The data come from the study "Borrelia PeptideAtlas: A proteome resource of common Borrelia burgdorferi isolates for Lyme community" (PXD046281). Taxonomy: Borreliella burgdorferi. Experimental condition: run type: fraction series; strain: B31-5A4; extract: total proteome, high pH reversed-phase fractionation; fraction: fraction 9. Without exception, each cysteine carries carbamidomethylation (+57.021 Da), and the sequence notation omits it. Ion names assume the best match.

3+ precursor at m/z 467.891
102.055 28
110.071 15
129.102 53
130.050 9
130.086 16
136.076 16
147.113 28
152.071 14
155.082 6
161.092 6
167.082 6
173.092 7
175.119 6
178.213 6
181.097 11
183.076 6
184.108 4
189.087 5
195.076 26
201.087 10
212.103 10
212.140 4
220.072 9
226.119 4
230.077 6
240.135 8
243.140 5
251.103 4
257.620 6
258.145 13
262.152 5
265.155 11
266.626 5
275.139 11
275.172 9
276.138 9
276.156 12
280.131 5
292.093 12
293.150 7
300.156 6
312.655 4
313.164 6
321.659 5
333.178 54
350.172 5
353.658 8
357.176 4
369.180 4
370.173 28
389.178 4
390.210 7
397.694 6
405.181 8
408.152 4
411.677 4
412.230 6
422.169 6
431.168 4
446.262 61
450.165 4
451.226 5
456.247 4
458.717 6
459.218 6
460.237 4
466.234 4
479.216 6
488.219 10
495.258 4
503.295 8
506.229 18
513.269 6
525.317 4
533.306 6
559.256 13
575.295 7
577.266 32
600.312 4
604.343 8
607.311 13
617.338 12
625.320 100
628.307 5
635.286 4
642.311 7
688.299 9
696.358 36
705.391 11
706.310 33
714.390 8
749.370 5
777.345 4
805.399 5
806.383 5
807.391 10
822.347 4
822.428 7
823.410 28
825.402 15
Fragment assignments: 446.262 is y(4), 333.178 is y(3), 129.102 is y(1)-18, 147.113 is y(1), 102.055 is E immonium, 130.086 is y(1)-17, 136.076 is Y immonium, 258.145 is b(2), 240.135 is b(2)-18, 243.140 is b(4)(2+)
Proposed peptides:
1) KQ(deam)NIY(ph)EVLADK (0.75)
2) KQN(deam)IY(ph)EVLADK (0.20)
Too few site-determining ions to place the modification firmly.